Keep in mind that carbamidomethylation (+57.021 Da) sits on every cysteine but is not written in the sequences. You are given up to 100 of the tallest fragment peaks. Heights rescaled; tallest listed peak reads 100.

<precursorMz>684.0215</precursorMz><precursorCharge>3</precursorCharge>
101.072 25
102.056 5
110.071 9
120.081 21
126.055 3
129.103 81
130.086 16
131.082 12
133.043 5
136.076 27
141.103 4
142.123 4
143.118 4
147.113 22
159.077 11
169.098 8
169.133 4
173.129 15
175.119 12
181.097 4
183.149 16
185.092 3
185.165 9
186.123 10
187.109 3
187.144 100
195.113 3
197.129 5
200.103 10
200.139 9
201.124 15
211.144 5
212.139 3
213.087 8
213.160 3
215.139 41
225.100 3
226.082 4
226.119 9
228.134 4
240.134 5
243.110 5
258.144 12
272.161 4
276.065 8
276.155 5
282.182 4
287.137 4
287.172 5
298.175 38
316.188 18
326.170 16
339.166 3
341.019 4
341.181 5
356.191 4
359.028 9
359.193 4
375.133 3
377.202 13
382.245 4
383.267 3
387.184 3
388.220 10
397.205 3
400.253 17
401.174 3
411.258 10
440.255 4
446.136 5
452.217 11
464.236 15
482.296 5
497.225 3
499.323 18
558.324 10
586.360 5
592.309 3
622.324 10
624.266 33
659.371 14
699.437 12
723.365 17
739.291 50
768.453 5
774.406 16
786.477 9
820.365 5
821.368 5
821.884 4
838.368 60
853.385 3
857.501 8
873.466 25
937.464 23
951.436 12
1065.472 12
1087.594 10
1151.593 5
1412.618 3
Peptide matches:
#1 TGKLVSLSAQNLVDCSTEK (0.99)
Calculated mass: 2049.0412 Da | From protein: Cathepsin S (CTSS, P25774) | Residues: 156-174 | Species: Homo sapiens | Neutral mass: 2049.043 Da | Order not shown by the fragments: T1-G2
Fragment ions: 101.072 -> imm Q, 102.056 -> imm E, 129.103 -> y1-H2O, 130.086 -> y1-NH3, 131.082 -> a2, 133.043 -> imm C(cam), 147.113 -> y1, 159.077 -> b2, 258.144 -> y2-H2O, 272.161 -> int. LSA, 276.155 -> y2, 287.137 -> int. SAQ, 287.172 -> b3, 356.191 -> int. QNL, 359.193 -> y3-H2O, 375.133 -> int. VDC, 377.202 -> y3, 382.245 -> b4-H2O, 400.253 -> b4, 401.174 -> int. SAQN, 464.236 -> y4, 482.296 -> b5-NH3, 499.323 -> b5, 586.360 -> b6, 624.266 -> y5, 699.437 -> b7, 739.291 -> y6, 768.453 -> b8-H2O, 786.477 -> b8, 838.368 -> y7, 857.501 -> b9, 951.436 -> y8, 1065.472 -> y9

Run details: This one is from Homo sapiens. Sample conditions: material: peripheral blood mononuclear cells; treatment: untreated control; extract: cytoplasmic proteins; method: LC-MS/MS, Q Exactive. Protease used: trypsin. Fragmented using HCD.